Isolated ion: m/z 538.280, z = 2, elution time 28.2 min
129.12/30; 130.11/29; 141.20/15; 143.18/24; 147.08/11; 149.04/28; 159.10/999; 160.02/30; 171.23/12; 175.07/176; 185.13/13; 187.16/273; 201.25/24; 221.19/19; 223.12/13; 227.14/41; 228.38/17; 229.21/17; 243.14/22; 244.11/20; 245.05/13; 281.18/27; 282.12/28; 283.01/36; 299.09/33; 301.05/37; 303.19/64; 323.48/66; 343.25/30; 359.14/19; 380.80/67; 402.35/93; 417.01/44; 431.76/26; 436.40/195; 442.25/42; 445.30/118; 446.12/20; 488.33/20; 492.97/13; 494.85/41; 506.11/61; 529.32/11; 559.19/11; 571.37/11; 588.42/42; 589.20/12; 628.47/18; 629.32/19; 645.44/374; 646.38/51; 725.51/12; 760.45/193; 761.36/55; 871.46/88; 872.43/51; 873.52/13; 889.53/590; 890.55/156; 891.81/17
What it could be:
  SVEDGWVKR (0.99)
Formula: C47H74N14O15 | Bonds covered: 8 of 8 | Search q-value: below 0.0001 | Protein's organism: Mycolicibacterium smegmatis | Neutral mass: 1074.545 Da | Residues whose order the peaks leave open: none
Explained peaks: 159.10 (Imm-W), 889.53 (y7), 645.44 (y5), 187.16 (b2), 436.40 (y7-H2O^2+), 760.45 (y6), 175.07 (y1), 890.55 (y7 isotope), 445.30 (y7^2+), 402.35 (y3), 871.46 (y7-H2O), 380.80 (y6^2+), 303.19 (y2), 761.36 (y6 isotope), 588.42 (y4), 494.85 (y8^2+)

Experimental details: Organism: Mycolicibacterium smegmatis. Sample conditions: material: whole cells; medium: Middlebrook 7H9; time: mid-exponential phase (OD600 0.8); genotype: wild type. Cleaved with trypsin. MS/MS acquired on Orbitrap Fusion. Fragment tolerance: 0.5 m/z.